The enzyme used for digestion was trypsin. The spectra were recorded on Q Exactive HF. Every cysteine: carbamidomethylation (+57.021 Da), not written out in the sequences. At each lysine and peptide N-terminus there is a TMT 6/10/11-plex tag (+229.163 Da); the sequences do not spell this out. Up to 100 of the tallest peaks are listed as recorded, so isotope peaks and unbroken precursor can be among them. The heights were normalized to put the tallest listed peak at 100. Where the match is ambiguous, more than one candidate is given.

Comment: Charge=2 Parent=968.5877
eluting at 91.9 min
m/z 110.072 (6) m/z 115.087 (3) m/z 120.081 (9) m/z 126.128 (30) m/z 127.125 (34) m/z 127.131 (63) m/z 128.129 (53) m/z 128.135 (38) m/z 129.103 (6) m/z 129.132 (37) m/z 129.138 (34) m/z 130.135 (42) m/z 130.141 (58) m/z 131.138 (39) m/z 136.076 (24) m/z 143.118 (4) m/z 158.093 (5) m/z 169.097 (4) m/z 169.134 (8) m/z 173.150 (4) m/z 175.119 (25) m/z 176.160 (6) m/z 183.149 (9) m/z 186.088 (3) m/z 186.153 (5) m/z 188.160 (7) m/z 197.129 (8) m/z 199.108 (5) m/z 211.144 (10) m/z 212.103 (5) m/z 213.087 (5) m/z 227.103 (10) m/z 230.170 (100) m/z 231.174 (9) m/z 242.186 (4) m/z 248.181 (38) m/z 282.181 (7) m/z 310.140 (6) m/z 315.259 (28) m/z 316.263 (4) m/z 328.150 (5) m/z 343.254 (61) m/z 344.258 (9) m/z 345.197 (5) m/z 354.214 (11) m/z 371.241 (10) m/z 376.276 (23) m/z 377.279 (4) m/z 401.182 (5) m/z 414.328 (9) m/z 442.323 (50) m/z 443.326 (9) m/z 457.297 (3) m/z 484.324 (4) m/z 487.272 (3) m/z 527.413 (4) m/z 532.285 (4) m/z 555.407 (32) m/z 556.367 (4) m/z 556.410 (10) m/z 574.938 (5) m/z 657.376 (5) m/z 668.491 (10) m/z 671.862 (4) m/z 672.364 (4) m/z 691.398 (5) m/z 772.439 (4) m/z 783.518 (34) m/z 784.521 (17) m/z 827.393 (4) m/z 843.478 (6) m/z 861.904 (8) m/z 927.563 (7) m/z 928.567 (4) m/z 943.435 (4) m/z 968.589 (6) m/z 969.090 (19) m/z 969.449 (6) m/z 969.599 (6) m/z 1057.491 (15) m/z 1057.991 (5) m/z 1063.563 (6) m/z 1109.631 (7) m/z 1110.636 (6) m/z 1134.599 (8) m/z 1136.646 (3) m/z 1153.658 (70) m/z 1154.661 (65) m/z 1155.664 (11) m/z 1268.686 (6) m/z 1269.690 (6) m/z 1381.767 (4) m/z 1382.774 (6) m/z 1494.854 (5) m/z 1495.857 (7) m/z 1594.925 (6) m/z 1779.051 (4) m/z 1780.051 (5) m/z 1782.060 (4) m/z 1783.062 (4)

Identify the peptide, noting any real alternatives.
LVLIDPETLQTLPVR
Confidence in the match: very strong, 99%
Close rivals: nothing close

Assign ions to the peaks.
126.128: reporter
127.125: reporter
127.131: reporter
128.129: reporter
128.135: reporter
129.132: reporter
129.138: reporter
130.135: reporter
130.141: reporter
131.138: reporter
158.093: y1-NH3+
169.134: PV-CO internal
175.119: y1+
183.149: LP-CO internal
197.129: PV internal
199.108: PE-CO internal
211.144: LP internal
213.087: DP internal
227.103: PE internal
230.170: tag ion
231.174: tag ion 13C
310.140: PET-H2O internal
315.259: a1+
316.263: a1+ 13C
328.150: PET internal
343.254: b1+
344.258: b1+ 13C
354.214: y3-NH3+
371.241: y3+
414.328: a2+
442.323: b2+
443.326: b2+ 13C
484.324: y4+
527.413: a3+
555.407: b3+
556.410: b3+ 13C
668.491: b4+
783.518: b5+
784.521: b5+ 13C
927.563: y8+
928.567: y8+ 13C
968.589: p++
1153.658: y10+
1154.661: y10+ 13C
1155.664: y10+ 13C2
1268.686: y11+
1269.690: y11+ 13C
1381.767: y12+
1382.774: y12+ 13C
1494.854: y13+
1495.857: y13+ 13C
Probable co-eluting peptide: QVVSEAYGAPLAAAAPELMDWEK [z=3] - y1+ 376.276, b2+ 457.297, b3+ 556.367, y3+ 691.398, b5+ 772.439, b6+ 843.478, b8+ 1063.563, b9+ 1134.599